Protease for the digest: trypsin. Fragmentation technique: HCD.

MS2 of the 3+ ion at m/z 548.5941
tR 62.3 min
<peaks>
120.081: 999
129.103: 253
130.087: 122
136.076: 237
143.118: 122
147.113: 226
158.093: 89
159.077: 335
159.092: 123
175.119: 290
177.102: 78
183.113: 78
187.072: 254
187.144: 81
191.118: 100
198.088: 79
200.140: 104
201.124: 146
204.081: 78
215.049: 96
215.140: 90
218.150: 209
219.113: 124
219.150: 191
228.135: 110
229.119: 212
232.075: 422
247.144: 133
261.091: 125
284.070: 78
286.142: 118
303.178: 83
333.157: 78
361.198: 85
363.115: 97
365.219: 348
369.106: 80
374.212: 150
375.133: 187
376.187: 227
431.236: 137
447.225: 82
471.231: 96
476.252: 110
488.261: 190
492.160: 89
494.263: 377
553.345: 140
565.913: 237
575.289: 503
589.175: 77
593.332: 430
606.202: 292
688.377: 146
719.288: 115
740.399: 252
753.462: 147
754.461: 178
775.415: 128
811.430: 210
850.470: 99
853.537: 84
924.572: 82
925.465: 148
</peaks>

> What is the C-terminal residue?
That is lysine (K).

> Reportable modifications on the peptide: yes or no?
Yes, record carbamidomethylation on C2.

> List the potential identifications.
1) AC[Carbamidomethyl]MENINAFVEFAK, probability 99%

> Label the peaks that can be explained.
Imm-F (120.08), y(1)-H2O (129.10), y(1)-NH3 (130.09), y(1) (147.11), y(3)++ (183.11), internal AF-CO (191.12), y(2)-H2O (200.14), y(2)-NH3 (201.12), a(2) (204.08), y(2) (218.15), internal AF (219.11), internal FV-CO (219.15), internal NI (228.14), internal VE (229.12), b(2) (232.08), internal FV (247.14), internal ME (261.09), internal NAF (333.16), b(3) (363.12), y(3) (365.22), internal MEN (375.13), internal FVE (376.19), internal AFVE (447.23), y(4)-H2O (476.25), b(4) (492.16), y(4) (494.26), b(5)-NH3 (589.18), y(5) (593.33), b(5) (606.20), b(6) (719.29), y(6) (740.40), y(7) (811.43)

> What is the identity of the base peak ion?
The m/z 120.081 peak is Imm-F, meaning the immonium ion of phenylalanine.

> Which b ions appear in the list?
b2, b3, b4, b5 and b6.

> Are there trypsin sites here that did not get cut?
No site was missed.